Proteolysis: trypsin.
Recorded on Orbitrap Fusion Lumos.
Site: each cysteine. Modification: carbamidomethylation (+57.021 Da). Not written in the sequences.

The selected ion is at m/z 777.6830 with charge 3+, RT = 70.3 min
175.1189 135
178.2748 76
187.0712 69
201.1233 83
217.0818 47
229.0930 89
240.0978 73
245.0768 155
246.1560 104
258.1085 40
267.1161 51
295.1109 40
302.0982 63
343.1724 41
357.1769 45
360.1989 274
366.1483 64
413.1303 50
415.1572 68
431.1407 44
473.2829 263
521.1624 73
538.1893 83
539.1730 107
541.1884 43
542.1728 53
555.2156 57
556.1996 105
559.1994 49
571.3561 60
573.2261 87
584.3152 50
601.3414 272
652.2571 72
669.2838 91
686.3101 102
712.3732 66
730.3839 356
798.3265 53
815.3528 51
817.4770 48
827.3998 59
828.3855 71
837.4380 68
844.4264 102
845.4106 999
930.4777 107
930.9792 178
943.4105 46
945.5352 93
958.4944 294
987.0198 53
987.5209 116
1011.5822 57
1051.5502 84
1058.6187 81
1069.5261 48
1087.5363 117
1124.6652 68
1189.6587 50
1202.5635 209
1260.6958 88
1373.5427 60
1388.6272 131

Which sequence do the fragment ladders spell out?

For the precursor at m/z 777.6830 in charge state 3+, the neutral mass is 2330.027 Da.

y-ion ladder, read starting at the C-terminus, from H2O plus a proton (19.018):
y1 175.1189: +156.1011 = R
y2 246.1560: +71.0371 = A
y3 360.1989: +114.0429 = N
y4 473.2829: +113.0840 = L/I
y5 601.3414: +128.0585 = Q
y6 730.3839: +129.0425 = E
y7 845.4106: +115.0267 = a gap consistent with D
y8 958.4944: +113.0838 = L/I
y9 1087.5363: +129.0419 = E
y10 1202.5635: +115.0272 = D
y 1388.6272: +186.0637 = maybe W, or A + D, or E + G; order not shown
Last y -> MH+ (whole peptide): 942.41 = an open gap

b series read N-terminus first; origin at a proton (1.007):
b2 229.0930: +228.0857 = maybe M + P, or N + N; order not shown
b 415.1572: +186.0642 = maybe W, or A + D, or E + G; order not shown
b 573.2261: +158.0689 = maybe A + S, or G + T; order not shown
b 686.3101: +113.0840 = L/I
b 815.3528: +129.0427 = E
b 943.4105: +128.0577 = Q
b 1373.5427: +430.1322 = an open gap

Together the steps give [228.0857 Da][186.0642 Da][158.0689 Da]LEQ[186.0637 Da]DEL[115.0267 Da]EQLNAR, with each open stretch written as its mass. Leu and Ile weigh the same, so both are written L.

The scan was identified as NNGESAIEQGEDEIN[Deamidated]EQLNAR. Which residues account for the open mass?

228.0857 = NN (calculated 228.086)
186.0642 = GE (calculated 186.064)
158.0689 = SA (calculated 158.069)
186.0637 = GE (calculated 186.064)
115.0267 = N[Deamidated] (calculated 115.027)
Peptide mass: 2330.026 Da (calculated).

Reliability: very high
Marked peaks: 845.4106 = y7 | 730.3839 = y6 | 958.4944 = y8 | 360.1989 = y3 | 601.3414 = y5 | 473.2829 = y4 | 1202.5635 = y10 | 245.0768 = int(ED) | 175.1189 = y1 | 1388.6272 = y12 | 1087.5363 = y9 | 556.1996 = b6-NH3 | 246.1560 = y2 | 686.3101 = b7 | 669.2838 = b7-NH3 | 229.0930 = b2 | 573.2261 = b6 | 240.0978 = int(EQ-H2O) | 828.3855 = y7-NH3 | 187.0712 = int(GE) | 415.1572 = b4 | 712.3732 = y6-H2O | 302.0982 = int(GED) | 1373.5427 = b13 | 827.3998 = y7-H2O | 555.2156 = b6-H2O | 798.3265 = b8-NH3 | 815.3528 = b8 | 584.3152 = y5-NH3 | 1069.5261 = y9-H2O | 217.0818 = int(ES) | 943.4105 = b9 | 431.1407 = int(GEDE) | 343.1724 = y3-NH3 | 258.1085 = int(EQ)